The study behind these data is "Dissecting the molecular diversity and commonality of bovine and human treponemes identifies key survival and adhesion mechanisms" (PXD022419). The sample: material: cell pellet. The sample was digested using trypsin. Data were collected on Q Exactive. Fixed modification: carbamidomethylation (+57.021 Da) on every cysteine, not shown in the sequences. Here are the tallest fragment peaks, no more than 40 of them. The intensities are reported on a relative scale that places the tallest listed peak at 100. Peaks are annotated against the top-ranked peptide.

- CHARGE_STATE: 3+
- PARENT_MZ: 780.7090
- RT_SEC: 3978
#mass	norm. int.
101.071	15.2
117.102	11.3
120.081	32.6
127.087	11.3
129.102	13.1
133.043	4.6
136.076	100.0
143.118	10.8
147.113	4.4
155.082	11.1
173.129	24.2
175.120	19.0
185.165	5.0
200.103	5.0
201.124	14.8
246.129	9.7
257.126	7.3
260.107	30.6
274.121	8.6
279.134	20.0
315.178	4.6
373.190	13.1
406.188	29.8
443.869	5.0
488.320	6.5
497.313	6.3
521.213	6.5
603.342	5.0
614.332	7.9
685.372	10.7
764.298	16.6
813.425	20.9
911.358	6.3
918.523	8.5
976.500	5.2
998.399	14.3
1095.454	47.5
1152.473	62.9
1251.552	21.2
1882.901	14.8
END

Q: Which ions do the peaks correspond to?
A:
175.120: y_1
406.188: y_3
521.213: y_4
764.298: y_6
911.358: y_7
998.399: y_8
1095.454: y_9
1152.473: y_10
1251.552: y_11
260.107: b_2
373.190: b_3
614.332: b_6
685.372: b_7
813.425: b_8
976.500: b_9
127.087: int(GP-CO)
155.082: int(GP)
200.103: int(AQ)
246.129: int(CI-CO)
257.126: int(GAQ)
274.121: int(CI)
101.071: imm Q
120.081: imm F
133.043: imm C(cam)
136.076: imm Y

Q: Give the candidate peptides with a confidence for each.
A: VCILAGAQYIVGPSFNEDCAR
Assignment confidence: confident, 99%